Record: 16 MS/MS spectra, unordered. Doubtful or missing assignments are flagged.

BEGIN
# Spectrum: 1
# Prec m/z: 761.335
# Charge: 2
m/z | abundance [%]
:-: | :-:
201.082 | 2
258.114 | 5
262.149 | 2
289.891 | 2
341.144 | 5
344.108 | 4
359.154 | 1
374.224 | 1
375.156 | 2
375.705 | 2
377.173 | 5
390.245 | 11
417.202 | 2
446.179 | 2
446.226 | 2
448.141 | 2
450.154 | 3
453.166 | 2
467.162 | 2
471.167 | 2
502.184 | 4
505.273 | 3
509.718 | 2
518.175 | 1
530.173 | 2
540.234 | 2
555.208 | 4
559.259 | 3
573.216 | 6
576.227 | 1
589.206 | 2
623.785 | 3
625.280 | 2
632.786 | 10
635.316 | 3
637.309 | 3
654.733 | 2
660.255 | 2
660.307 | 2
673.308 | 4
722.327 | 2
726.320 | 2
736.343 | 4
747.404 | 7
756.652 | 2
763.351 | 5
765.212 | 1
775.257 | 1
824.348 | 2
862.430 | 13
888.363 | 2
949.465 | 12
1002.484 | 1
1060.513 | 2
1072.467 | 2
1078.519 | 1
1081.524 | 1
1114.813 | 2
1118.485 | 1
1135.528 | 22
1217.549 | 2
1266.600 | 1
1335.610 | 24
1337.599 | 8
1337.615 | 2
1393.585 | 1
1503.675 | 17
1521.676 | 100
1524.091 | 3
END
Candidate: ADAEGESDLEN[Deamidated]SRK
Estimated probability: 95%
Alternatives: none found
Elemental formula: C59H96N18O29
Share of listed intensity explained: 63%
Backbone bonds with an ion: 10 of 13
Organism: Homo sapiens
Explained peaks:
258.114 b3
390.245 y3
505.273 y4
555.208 b6-H2O
559.259 y10-H2O^2+
573.216 b6
623.785 y11-H2O^2+
632.786 y11^2+
660.255 b7
747.404 y6
862.430 y7
888.363 b9
949.465 y8
1060.513 y9-H2O
1078.519 y9
1118.485 y10-NH3
1135.528 y10
1335.610 y12
1521.676 parent

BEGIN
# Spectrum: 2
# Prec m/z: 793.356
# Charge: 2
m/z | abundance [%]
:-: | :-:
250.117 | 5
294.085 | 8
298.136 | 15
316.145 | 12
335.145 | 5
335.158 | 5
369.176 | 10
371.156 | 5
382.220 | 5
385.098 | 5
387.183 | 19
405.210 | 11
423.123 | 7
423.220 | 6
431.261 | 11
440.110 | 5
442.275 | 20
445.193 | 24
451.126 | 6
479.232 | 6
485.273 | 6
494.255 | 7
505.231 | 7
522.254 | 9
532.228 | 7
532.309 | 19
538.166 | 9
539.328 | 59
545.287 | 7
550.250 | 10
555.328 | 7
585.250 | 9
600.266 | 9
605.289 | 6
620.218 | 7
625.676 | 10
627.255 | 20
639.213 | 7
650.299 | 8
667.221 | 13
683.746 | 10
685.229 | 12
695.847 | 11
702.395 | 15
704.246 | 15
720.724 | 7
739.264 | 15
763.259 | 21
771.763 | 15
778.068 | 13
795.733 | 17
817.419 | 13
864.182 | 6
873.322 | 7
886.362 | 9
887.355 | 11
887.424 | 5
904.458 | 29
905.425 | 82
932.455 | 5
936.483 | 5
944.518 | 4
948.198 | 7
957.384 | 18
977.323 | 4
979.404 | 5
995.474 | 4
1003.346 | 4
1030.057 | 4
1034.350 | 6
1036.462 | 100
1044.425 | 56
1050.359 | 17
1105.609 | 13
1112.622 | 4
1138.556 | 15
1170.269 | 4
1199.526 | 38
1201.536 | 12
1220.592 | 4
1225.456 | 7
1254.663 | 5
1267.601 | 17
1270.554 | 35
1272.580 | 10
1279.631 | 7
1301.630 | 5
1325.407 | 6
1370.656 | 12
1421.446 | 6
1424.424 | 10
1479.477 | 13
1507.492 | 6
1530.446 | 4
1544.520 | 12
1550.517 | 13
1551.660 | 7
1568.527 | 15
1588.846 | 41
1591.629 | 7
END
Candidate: N[Deamidated]SIAYMDEETGNLK
Estimated probability: 85%
Alternatives: none found
Elemental formula: C66H104N16O27S
Share of listed intensity explained: 28%
Backbone bonds with an ion: 6 of 13
Organism: Homo sapiens
Explained peaks:
298.136 b3-H2O
369.176 b4-H2O
387.183 b4
431.261 y4
479.232 int(IAYM)
522.254 a5
532.309 y5
550.250 b5
600.266 y10^2+
905.425 y8
1036.462 y9
1199.526 y10
1270.554 y11

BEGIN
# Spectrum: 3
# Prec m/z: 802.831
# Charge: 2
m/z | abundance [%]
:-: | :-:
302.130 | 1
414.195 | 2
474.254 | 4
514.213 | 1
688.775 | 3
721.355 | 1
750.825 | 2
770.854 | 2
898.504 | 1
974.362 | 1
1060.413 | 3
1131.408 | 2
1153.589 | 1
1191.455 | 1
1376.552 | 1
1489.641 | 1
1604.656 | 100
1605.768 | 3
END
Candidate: DINAYNC[Carbamidomethyl]EEPTEK with a sodium ion in place of a proton (+21.982 Da); the site is not settled
Estimated probability: 40%
Alternatives: none found
Explained peaks:
414.195 b4
474.254 y4
688.775 y11^2+
1131.408 b9
1191.455 y9
1376.552 y11
1489.641 y12
1604.656 parent

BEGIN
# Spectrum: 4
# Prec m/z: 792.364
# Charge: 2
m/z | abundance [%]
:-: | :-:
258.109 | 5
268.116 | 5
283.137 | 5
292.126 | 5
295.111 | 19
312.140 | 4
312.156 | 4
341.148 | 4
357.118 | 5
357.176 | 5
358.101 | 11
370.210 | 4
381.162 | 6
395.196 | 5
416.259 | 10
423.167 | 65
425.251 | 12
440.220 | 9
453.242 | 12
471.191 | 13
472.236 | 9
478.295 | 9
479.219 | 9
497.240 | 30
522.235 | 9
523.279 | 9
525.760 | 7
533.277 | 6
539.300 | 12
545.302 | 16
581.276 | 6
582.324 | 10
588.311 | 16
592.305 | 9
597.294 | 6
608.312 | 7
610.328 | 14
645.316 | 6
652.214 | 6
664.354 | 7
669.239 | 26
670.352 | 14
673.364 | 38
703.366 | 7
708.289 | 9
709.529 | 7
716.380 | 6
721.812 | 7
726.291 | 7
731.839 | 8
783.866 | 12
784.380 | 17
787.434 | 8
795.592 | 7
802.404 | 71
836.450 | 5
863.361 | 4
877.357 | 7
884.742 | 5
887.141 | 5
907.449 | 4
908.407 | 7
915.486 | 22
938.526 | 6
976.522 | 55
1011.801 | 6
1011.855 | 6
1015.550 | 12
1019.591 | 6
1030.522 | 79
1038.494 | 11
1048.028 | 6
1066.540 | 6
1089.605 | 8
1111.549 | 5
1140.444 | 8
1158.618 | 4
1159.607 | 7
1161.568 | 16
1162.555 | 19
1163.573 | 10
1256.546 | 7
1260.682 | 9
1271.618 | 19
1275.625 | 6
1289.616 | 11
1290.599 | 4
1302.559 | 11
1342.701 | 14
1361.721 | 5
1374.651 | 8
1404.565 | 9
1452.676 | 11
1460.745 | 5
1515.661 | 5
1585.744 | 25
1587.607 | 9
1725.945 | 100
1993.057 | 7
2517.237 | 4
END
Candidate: MYQMDIQ[Deamidated]QELQR
Estimated probability: 98%
Alternatives: none found
Elemental formula: C66H106N18O23S2
Share of listed intensity explained: 35%
Backbone bonds with an ion: 9 of 11
Organism: Homo sapiens
Explained peaks:
295.111 b2
416.259 y3
423.167 b3
545.302 y4
581.276 y9^2+
645.316 y10^2+
652.214 b5-NH3
669.239 b5
673.364 y5
784.380 y6-H2O
802.404 y6
915.486 y7
1030.522 y8
1161.568 y9
1271.618 y10-H2O
1289.616 y10
1452.676 y11

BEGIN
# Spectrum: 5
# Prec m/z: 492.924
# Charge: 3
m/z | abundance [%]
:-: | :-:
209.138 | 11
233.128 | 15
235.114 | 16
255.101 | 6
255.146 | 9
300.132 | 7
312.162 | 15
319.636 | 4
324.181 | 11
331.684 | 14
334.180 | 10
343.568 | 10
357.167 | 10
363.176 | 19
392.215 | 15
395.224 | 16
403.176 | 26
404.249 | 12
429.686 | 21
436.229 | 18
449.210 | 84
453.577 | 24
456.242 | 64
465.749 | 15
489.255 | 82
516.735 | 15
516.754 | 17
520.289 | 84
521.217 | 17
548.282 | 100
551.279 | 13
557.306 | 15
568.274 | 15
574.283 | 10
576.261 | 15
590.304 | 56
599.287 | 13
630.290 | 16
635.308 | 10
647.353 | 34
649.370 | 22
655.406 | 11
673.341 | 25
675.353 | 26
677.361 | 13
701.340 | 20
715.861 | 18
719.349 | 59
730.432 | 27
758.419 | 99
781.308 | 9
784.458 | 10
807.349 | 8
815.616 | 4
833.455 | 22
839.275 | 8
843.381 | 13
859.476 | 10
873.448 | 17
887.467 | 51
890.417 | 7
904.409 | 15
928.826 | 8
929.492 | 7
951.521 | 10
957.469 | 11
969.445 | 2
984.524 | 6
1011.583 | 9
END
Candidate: RYEVPLETPHVH
Estimated probability: 99%
Alternatives: none found
Elemental formula: C67H101N19O19
Share of listed intensity explained: 47%
Backbone bonds with an ion: 6 of 11
Organism: Homo sapiens
Explained peaks:
255.146 y2
449.210 b3
456.242 y8-H2O^2+
489.255 y4
520.289 a4
548.282 b4
590.304 y5
701.340 y6-H2O
719.349 y6
758.419 b6
887.467 b7
929.492 y8

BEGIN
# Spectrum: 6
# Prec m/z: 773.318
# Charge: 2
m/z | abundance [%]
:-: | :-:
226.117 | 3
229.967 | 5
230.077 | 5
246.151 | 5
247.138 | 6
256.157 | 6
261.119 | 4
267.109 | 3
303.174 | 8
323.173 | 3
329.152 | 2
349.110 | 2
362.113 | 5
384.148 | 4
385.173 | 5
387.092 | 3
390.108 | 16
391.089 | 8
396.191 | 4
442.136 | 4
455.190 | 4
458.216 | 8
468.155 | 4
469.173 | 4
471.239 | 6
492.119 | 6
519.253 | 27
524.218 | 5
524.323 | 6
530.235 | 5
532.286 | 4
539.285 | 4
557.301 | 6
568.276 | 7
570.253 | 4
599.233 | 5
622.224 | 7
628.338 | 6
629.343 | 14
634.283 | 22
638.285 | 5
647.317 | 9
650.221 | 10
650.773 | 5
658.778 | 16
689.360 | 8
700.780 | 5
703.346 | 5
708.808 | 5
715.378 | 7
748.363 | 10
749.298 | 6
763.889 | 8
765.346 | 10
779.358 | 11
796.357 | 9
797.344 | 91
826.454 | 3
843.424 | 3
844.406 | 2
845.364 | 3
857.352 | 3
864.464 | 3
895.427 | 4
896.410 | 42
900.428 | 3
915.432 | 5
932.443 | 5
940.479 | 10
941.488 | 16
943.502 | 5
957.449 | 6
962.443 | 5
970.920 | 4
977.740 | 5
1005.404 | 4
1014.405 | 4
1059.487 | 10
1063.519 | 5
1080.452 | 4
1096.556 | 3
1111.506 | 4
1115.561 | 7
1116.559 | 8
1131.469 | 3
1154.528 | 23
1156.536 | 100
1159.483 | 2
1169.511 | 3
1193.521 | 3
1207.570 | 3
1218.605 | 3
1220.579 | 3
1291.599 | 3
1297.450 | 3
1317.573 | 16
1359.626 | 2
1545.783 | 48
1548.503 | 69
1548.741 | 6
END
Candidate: DNC[Carbamidomethyl]PYVYN[Deamidated]TDQR
Estimated probability: 99%
Alternatives: none found
Elemental formula: C64H92N18O25S
Share of listed intensity explained: 39%
Backbone bonds with an ion: 8 of 11
Organism: Homo sapiens
Explained peaks:
230.077 b2
303.174 y2
362.113 a3
390.108 b3
519.253 y4
530.235 y8^2+
570.253 y9-NH3^2+
634.283 y5
638.285 int(PYVYN[Deamidated])
650.221 b5
658.778 y10^2+
749.298 b6
797.344 y6
896.410 y7
1059.487 y8
1156.536 y9

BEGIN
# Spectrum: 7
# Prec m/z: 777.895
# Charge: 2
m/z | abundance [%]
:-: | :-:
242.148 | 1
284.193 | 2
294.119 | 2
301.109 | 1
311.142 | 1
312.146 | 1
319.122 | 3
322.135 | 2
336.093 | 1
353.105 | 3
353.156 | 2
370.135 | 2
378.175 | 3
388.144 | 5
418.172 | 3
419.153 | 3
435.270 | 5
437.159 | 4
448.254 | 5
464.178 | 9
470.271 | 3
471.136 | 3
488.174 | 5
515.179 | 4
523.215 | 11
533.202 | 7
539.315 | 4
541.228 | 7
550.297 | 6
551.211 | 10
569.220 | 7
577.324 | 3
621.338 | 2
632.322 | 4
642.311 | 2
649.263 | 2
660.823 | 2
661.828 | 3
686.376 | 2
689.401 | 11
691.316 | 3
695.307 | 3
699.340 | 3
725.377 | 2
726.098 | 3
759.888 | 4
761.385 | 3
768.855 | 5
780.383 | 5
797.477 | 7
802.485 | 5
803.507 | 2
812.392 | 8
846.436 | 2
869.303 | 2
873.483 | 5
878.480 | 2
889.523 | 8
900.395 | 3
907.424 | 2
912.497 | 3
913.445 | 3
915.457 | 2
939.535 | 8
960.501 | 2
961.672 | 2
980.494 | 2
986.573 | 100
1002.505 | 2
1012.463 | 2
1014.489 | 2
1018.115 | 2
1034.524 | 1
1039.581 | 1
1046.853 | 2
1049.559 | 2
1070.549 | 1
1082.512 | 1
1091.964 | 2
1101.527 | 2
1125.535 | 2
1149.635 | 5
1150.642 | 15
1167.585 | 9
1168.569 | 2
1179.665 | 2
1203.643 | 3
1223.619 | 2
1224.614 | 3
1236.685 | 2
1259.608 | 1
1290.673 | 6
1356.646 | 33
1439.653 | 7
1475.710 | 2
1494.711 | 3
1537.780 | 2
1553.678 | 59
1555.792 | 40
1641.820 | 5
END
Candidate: VVPSASTTFDN[Deamidated]FLR
Estimated probability: 85%
Alternatives: none found
Elemental formula: C70H107N17O23
Share of listed intensity explained: 11%
Backbone bonds with an ion: 8 of 13
Organism: Homo sapiens
Explained peaks:
435.270 y3
550.297 y4
725.377 b8-H2O
812.392 y6
913.445 y7
1014.489 y8
1101.527 y9
1259.608 y11
1356.646 y12

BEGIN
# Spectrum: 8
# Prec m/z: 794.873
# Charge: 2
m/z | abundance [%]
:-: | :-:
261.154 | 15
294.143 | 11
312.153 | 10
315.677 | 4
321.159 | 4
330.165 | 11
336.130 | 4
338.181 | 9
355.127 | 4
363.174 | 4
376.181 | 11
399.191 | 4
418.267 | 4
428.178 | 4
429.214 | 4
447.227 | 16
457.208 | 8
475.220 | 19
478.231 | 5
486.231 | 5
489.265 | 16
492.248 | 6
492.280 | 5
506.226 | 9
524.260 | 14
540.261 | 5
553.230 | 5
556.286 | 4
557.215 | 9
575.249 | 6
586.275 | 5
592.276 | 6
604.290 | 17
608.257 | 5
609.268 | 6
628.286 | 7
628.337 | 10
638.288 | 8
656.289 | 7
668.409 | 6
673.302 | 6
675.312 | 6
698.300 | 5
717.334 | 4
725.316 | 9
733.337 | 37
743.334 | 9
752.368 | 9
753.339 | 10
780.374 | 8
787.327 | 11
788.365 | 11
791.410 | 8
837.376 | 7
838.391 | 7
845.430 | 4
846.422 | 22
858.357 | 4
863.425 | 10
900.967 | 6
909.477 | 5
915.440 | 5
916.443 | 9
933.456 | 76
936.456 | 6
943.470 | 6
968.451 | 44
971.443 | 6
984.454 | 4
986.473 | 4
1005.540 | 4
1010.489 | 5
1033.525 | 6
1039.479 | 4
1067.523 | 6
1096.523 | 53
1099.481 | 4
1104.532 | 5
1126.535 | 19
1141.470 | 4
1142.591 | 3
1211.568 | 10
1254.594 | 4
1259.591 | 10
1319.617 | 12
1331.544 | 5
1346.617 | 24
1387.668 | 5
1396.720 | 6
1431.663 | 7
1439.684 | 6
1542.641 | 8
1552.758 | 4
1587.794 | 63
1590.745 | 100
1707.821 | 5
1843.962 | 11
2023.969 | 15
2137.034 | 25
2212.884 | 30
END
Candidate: ELSYYSLEDLN[Deamidated]NK
Estimated probability: 90%
Alternatives: ELSYYSLEDLNN[Deamidated]K (5%)
The peaks do not settle the modification site.
Elemental formula: C70H105N15O27
Share of listed intensity explained: 34%
Backbone bonds with an ion: 10 of 12
Organism: Homo sapiens
Explained peaks (first sequence):
261.154 y2
312.153 b3-H2O
330.165 b3
376.181 y3
475.220 b4-H2O
489.265 y4
586.275 y5-H2O
604.290 y5
638.288 b5-H2O
656.289 b5
725.316 b6-H2O
733.337 y6
743.334 b6
838.391 b7-H2O
846.422 y7
915.440 y8-H2O
916.443 y8-NH3
933.456 y8
1096.523 y9
1259.591 y10
1346.617 y11

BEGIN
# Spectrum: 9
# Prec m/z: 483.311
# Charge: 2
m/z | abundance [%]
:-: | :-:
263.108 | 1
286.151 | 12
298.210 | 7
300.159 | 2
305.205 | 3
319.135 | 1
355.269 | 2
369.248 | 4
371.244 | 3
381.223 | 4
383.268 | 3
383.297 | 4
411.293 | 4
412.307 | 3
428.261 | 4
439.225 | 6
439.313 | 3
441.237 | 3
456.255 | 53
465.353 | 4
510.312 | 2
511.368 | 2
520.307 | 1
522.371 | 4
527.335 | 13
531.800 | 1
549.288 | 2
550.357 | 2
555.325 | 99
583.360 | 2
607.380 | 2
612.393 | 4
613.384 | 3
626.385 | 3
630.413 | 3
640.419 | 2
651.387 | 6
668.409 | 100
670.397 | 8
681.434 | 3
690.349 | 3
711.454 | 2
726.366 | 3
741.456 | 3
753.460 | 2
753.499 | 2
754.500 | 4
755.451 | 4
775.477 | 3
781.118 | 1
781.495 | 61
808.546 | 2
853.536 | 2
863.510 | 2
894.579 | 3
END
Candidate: ALILVGLE[Dehydrated]R
Estimated probability: 85%
Alternatives: none found
Elemental formula: C45H80N12O11
Share of listed intensity explained: 74%
Backbone bonds with an ion: 6 of 8
Organism: Homo sapiens
Explained peaks:
286.151 y2
298.210 b3
381.223 y3-H2O
383.268 int(ILVG)
411.293 b4
439.225 y4-NH3
456.255 y4
555.325 y5
651.387 y6-NH3
668.409 y6
781.495 y7
894.579 y8

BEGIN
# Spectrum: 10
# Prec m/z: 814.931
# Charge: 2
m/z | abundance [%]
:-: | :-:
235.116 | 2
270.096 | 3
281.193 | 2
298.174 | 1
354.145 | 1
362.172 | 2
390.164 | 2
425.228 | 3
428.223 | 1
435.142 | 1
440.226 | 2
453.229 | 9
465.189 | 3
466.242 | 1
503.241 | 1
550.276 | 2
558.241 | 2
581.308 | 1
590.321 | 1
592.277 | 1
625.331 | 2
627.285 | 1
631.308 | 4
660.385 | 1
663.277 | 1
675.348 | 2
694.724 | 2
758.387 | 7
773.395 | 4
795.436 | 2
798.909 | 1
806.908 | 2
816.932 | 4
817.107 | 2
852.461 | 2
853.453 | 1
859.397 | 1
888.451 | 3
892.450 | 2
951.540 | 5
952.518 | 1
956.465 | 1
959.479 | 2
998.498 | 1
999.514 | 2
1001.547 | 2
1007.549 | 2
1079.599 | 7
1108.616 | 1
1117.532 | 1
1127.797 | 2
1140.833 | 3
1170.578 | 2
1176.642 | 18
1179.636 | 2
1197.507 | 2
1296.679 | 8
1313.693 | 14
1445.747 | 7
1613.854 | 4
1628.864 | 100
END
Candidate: IAMHPQVNIYSVTR
Estimated probability: 99%
Alternatives: none found
Elemental formula: C72H117N21O20S
Share of listed intensity explained: 63%
Backbone bonds with an ion: 7 of 13
Organism: Homo sapiens
Explained peaks:
453.229 b4
550.276 b5
625.331 y5
758.387 y13^2+
852.461 y7
951.540 y8
1079.599 y9
1176.642 y10
1296.679 y11-NH3
1313.693 y11
1628.864 parent

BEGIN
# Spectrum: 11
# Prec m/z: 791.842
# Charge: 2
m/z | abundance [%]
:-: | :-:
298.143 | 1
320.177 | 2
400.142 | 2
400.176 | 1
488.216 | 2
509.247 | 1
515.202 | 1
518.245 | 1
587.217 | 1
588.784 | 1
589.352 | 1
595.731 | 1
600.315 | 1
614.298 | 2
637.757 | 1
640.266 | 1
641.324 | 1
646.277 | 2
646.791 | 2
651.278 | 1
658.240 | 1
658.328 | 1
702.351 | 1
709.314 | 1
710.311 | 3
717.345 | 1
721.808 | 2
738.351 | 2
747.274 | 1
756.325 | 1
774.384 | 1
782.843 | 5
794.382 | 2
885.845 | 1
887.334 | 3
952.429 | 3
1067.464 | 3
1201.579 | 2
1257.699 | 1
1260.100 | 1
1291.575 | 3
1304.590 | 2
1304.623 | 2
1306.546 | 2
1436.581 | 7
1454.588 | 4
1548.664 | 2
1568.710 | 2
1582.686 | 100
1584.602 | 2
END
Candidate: YQSHDYAFSSVEK with a sodium ion in place of a proton (+21.982 Da); the site is not settled
Estimated probability: 40%
Alternatives: none found
Explained peaks:
400.142 b6-NH3^2+
595.731 b10-H2O^2+
637.757 y11-NH3^2+
646.277 y11^2+
710.311 y12^2+
782.843 parent-H2O^2+
887.334 b7
1067.464 y9
1291.575 y11
1436.581 b12
1582.686 parent

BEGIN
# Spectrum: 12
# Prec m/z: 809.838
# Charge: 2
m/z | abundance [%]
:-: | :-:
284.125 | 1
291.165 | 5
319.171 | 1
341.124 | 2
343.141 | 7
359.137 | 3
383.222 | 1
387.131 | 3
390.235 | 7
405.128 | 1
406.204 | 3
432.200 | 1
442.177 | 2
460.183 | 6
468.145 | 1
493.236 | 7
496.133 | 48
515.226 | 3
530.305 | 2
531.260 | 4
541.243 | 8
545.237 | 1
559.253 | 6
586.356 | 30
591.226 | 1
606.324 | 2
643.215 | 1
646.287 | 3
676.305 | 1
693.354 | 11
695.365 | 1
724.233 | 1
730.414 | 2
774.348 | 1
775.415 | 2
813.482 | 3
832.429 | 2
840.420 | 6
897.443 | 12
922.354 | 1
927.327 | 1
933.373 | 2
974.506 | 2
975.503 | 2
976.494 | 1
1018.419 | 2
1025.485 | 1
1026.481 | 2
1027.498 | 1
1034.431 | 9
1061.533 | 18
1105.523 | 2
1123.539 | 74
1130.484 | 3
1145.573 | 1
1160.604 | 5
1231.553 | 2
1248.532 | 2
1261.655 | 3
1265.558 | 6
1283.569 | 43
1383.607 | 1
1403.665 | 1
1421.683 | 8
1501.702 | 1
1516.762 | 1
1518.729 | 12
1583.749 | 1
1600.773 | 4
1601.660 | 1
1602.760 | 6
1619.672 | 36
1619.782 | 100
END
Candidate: C[Cysteinyl]LC[Carbamidomethyl]PEGFSLSSSGR
Estimated probability: 85%
Alternatives: none found
Elemental formula: C64H103N19O24S3
Share of listed intensity explained: 40%
Backbone bonds with an ion: 10 of 13
Organism: Homo sapiens
Explained peaks:
284.125 int(PEG)
319.171 y3
387.131 int(C[Carbamidomethyl]PE)
406.204 y4
468.145 a3
493.236 y5
496.133 b3
606.324 y6
693.354 y7
840.420 y8
897.443 y9
1026.481 y10
1105.523 y11-H2O
1123.539 y11
1265.558 y12-H2O
1283.569 y12

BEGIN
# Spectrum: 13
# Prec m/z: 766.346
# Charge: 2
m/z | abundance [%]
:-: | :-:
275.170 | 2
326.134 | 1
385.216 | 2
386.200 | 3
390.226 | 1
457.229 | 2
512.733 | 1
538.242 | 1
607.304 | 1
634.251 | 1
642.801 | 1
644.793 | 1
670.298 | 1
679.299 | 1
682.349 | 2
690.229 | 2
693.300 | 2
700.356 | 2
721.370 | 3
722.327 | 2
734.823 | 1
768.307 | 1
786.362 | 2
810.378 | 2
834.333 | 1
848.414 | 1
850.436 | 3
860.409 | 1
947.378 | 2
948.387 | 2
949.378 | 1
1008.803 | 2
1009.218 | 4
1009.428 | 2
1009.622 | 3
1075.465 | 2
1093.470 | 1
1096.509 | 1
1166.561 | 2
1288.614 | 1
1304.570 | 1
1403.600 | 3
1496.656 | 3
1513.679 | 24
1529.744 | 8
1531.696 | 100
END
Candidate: EVDLKDYEDQQK and a sodium ion in place of a proton (+21.982 Da), position not fixed by the fragments
Estimated probability: 40%
Alternatives: none found
Explained peaks:
275.170 y2
326.134 b3-H2O
386.200 y3-NH3
457.229 b4
538.242 y8^2+
693.300 b11^2+
722.327 b6
810.378 y6
947.378 y7
948.387 y7 iso1
1075.465 y8
1531.696 parent

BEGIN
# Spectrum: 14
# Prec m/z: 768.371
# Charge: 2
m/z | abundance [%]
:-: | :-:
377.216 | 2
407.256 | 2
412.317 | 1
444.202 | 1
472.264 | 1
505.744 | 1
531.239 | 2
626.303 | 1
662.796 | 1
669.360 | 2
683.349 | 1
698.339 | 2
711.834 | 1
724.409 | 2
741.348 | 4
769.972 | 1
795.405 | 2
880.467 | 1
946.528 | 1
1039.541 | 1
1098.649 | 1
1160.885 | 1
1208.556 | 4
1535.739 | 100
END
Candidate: LVDYLDVGFDTTR with a sodium ion in place of a proton (+21.982 Da); the site is not settled
Estimated probability: 40%
Alternatives: none found
Explained peaks:
377.216 y3
711.834 y12^2+
741.348 b6
795.405 y7
1208.556 y10
1535.739 parent

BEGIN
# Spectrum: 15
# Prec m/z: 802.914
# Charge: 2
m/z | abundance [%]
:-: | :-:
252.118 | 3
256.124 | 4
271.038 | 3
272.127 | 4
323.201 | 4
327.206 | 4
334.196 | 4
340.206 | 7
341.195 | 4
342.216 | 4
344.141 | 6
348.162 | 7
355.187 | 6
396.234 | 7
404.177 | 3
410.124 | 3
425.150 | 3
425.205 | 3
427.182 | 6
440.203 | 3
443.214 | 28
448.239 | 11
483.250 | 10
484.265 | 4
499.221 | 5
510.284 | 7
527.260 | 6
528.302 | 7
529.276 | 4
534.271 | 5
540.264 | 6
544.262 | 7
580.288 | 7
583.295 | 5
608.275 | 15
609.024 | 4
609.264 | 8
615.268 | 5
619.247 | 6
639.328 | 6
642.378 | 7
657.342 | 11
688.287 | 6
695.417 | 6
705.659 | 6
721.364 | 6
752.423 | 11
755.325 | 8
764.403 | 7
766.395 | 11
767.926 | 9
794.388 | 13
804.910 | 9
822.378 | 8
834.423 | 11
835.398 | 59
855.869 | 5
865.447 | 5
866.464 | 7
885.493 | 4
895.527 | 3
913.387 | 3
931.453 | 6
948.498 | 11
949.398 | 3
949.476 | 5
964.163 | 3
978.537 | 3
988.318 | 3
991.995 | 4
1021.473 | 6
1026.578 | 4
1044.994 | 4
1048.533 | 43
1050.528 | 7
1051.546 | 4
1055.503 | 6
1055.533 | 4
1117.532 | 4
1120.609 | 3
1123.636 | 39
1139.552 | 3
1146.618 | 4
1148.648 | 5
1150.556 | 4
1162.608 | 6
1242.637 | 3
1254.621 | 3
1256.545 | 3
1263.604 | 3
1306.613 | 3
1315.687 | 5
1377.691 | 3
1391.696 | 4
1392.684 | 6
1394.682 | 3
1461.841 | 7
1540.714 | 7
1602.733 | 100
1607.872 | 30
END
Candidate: IVDDLTINLC[Carbamidomethyl]N[Deamidated]SVK
Estimated probability: 70%
Alternatives: none found
Explained peaks:
425.205 b4-H2O
443.214 b4
448.239 y4
608.275 y5
639.328 y11^2+
657.342 b6
721.364 y6
752.423 b7-H2O
794.388 parent-NH3^2+
835.398 y7
866.464 b8-H2O
931.453 y8-NH3
948.498 y8
1162.608 y10
1254.621 b11-H2O
1392.684 y12

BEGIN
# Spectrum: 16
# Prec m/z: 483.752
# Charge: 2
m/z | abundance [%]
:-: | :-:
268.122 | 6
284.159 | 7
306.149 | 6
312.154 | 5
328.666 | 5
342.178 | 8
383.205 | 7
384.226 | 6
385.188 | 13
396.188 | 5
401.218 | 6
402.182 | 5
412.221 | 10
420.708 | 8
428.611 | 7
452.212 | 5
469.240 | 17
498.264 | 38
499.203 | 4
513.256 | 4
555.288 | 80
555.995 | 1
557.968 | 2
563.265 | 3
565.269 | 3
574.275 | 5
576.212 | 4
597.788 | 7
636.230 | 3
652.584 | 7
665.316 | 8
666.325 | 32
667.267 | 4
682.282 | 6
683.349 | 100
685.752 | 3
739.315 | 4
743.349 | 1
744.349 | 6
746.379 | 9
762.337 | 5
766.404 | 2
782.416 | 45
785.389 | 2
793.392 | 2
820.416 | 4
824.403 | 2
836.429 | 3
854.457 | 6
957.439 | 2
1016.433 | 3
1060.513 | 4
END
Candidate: [Delta:H(2)C(2)]-SAVQGPPER
Estimated probability: 85%
Alternatives: none found
Share of listed intensity explained: 67%
Backbone bonds with an ion: 5 of 8
Explained peaks:
284.159 b3
342.178 y6^2+
383.205 y3-H2O
384.226 a4
401.218 y3
412.221 b4
452.212 b5-NH3
469.240 b5
498.264 y4
555.288 y5
666.325 y6-NH3
683.349 y6
782.416 y7
836.429 y8-NH3

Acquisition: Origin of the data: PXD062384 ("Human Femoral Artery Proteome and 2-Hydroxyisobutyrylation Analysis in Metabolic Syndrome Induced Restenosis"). The sample was prepared from Homo sapiens. Tissue ground in liquid nitrogen, lysed in Triton X-100 buffer with protease inhibitors, acetone precipitated, trypsin digested, reduced and alkylated, desalted on Strata X SPE; Khib peptide enrichment for the modification analysis; timsTOF Pro LC-MS/MS. For digestion, trypsin was used. Tandem mass spectra were obtained on timsTOF Pro. Where isotope peaks gave a fragment's charge, it was converted to its singly charged m/z.